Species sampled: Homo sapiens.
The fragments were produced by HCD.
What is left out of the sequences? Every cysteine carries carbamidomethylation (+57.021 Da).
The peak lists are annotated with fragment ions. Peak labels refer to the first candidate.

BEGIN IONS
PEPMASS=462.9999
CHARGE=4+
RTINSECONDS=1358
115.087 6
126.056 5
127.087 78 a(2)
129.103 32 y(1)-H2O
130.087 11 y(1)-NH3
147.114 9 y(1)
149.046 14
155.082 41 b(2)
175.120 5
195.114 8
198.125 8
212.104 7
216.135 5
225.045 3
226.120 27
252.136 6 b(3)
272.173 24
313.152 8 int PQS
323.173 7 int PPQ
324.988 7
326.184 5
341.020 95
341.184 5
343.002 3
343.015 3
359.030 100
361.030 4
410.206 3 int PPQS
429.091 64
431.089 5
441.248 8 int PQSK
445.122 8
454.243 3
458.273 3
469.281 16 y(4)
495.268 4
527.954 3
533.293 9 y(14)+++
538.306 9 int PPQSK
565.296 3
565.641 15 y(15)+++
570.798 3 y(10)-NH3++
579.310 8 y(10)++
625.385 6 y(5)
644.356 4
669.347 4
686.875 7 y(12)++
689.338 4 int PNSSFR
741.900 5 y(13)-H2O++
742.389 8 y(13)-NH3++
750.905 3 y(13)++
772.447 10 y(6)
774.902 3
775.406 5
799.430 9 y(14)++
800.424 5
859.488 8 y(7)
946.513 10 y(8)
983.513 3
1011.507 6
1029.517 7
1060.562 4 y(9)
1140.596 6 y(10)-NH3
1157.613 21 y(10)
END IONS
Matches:
1. GPPPQSKPNSSFRPPQK, 0.99
Error: +3.4 ppm
Protein match: Serine/threonine-protein kinase PAK 6 (PAK6, Q9NQU5)
Taxon: Homo sapiens
Measured neutral mass: 1847.970 Da